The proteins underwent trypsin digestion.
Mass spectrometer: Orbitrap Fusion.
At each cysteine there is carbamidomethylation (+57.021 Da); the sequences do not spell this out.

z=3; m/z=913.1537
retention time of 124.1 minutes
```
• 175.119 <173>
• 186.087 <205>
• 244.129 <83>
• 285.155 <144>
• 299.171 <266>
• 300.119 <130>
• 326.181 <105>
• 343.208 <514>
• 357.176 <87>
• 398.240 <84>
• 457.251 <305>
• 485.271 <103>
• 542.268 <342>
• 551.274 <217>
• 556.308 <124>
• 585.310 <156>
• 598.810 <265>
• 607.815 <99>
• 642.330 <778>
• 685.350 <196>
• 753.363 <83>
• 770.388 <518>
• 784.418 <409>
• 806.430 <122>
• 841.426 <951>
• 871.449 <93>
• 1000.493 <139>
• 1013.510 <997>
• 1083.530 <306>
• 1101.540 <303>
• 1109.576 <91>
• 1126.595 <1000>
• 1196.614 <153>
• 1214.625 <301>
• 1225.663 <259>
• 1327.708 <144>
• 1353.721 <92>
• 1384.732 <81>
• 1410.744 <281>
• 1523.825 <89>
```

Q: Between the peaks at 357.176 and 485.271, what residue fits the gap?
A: The observed gap, 128.095, agrees with the residue mass of lysine (K), 128.095.

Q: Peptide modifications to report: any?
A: Modifications to report: none.

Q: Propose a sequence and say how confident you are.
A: AGIDKAEVSETILGQVLTAAQGQNPAR (confidence 99%)

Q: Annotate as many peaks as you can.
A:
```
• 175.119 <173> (y1)
• 186.087 <205> (int GQ)
• 244.129 <83> (int DK)
• 285.155 <144> (int GQV)
• 299.171 <266> (int LGQ)
• 300.119 <130> (?)
• 326.181 <105> (y3-NH3)
• 343.208 <514> (y3)
• 357.176 <87> (b4)
• 398.240 <84> (int LGQV)
• 457.251 <305> (y4)
• 485.271 <103> (b5)
• 542.268 <342> (b11-H2O(2+))
• 551.274 <217> (b11(2+))
• 556.308 <124> (b6)
• 585.310 <156> (y5)
• 598.810 <265> (b12-H2O(2+))
• 607.815 <99> (b12(2+))
• 642.330 <778> (y6)
• 685.350 <196> (b7)
• 753.363 <83> (y7-NH3)
• 770.388 <518> (y7)
• 784.418 <409> (b8)
• 806.430 <122> (b16(2+))
• 841.426 <951> (y8)
• 871.449 <93> (b9)
• 1000.493 <139> (b10)
• 1013.510 <997> (y10)
• 1083.530 <306> (b11-H2O)
• 1101.540 <303> (b11)
• 1109.576 <91> (y11-NH3)
• 1126.595 <1000> (y11)
• 1196.614 <153> (b12-H2O)
• 1214.625 <301> (b12)
• 1225.663 <259> (y12)
• 1327.708 <144> (b13)
• 1353.721 <92> (y13)
• 1384.732 <81> (b14)
• 1410.744 <281> (y14)
• 1523.825 <89> (y15)
```

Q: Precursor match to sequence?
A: The calculated m/z is 913.1542, so the error is -0.5 ppm.

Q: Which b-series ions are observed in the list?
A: b4, b5, b6, b7, b8, b9, b10, b11, b12, b13, b14 and b16.